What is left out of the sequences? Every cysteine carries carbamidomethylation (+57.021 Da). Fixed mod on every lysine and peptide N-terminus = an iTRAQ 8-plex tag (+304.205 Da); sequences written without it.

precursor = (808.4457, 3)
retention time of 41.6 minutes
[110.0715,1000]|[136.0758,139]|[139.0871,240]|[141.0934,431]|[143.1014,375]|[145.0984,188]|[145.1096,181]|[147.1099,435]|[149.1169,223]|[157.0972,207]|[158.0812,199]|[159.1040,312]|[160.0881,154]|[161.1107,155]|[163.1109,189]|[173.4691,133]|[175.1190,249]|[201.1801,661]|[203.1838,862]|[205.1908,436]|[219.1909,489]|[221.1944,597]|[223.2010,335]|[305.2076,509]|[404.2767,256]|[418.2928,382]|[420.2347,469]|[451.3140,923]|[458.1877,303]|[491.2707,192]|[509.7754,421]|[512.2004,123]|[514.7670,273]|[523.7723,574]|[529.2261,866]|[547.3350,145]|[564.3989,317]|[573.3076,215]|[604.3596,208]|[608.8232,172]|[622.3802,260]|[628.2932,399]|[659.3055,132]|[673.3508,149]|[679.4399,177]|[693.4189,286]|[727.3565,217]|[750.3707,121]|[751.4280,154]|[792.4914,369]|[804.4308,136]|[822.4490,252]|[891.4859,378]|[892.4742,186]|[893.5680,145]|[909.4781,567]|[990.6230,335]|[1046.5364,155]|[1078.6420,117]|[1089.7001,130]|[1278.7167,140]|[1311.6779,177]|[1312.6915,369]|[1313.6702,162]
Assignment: IETSSSHVAEGQTLDLK, 0.99
Elemental formula: C90[13C]14H175N27[15N]2O36 | Monoisotopic mass: 2422.3165 Da | Precursor error: -0.5 ppm | Intensity explained: 28%
Annotated peaks:
[110.0715,1000] [imm H]|[136.0758,139] [?]|[139.0871,240] [?]|[141.0934,431] [?]|[143.1014,375] [?]|[145.0984,188] [?]|[145.1096,181] [?]|[147.1099,435] [?]|[149.1169,223] [?]|[157.0972,207] [?]|[158.0812,199] [?]|[159.1040,312] [?]|[160.0881,154] [?]|[161.1107,155] [?]|[163.1109,189] [?]|[173.4691,133] [?]|[175.1190,249] [?]|[201.1801,661] [?]|[203.1838,862] [?]|[205.1908,436] [?]|[219.1909,489] [?]|[221.1944,597] [?]|[223.2010,335] [?]|[305.2076,509] [?]|[404.2767,256] [?]|[418.2928,382] [b1]|[420.2347,469] [?]|[451.3140,923] [y1]|[458.1877,303] [?]|[491.2707,192] [?]|[509.7754,421] [?]|[512.2004,123] [?]|[514.7670,273] [b7-H2O++]|[523.7723,574] [b7++]|[529.2261,866] [?]|[547.3350,145] [b2]|[564.3989,317] [y2]|[573.3076,215] [b8++]|[604.3596,208] [?]|[608.8232,172] [b9++]|[622.3802,260] [?]|[628.2932,399] [?]|[659.3055,132] [?]|[673.3508,149] [b10++]|[679.4399,177] [?]|[693.4189,286] [?]|[727.3565,217] [?]|[750.3707,121] [?]|[751.4280,154] [?]|[792.4914,369] [?]|[804.4308,136] [b5-H2O]|[822.4490,252] [b5]|[891.4859,378] [?]|[892.4742,186] [?]|[893.5680,145] [y5]|[909.4781,567] [b6]|[990.6230,335] [?]|[1046.5364,155] [b7]|[1078.6420,117] [y7]|[1089.7001,130] [?]|[1278.7167,140] [y9]|[1311.6779,177] [?]|[1312.6915,369] [?]|[1313.6702,162] [?]

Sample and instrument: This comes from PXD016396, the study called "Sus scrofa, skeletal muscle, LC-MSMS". The sample material stems from Sus scrofa domesticus. Protease used: trypsin. Fragmentation: HCD; instrument: Orbitrap Fusion.